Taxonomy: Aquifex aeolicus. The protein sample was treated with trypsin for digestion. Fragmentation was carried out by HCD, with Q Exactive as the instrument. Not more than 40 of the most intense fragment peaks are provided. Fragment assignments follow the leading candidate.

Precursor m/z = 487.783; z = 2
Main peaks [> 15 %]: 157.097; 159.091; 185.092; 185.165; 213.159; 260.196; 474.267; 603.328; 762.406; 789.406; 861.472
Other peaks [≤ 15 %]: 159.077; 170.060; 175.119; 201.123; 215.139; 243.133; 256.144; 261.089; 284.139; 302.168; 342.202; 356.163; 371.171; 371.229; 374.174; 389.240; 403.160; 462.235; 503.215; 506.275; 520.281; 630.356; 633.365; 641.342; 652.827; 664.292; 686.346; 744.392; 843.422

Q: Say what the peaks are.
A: 185.165 (a2) | 213.159 (b2) | 260.196 (y2) | 342.202 (b3) | 356.163 (int. EIM-H2O) | 371.229 (y3-H2O) | 374.174 (int. EIM) | 389.240 (y3) | 503.215 (int. EIME) | 520.281 (y4) | 633.365 (y5) | 744.392 (y6-H2O) | 762.406 (y6) | 861.472 (y7)

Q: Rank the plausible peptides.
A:
1) LVEIMELK, 99%
Probable second peptide in the scan: SPWPSMLR/2 at m/z 487.25, with 175.119 (y1) | 185.092 (b2) | 371.171 (b3) | 506.275 (y4) | 603.328 (y5) | 789.406 (y6)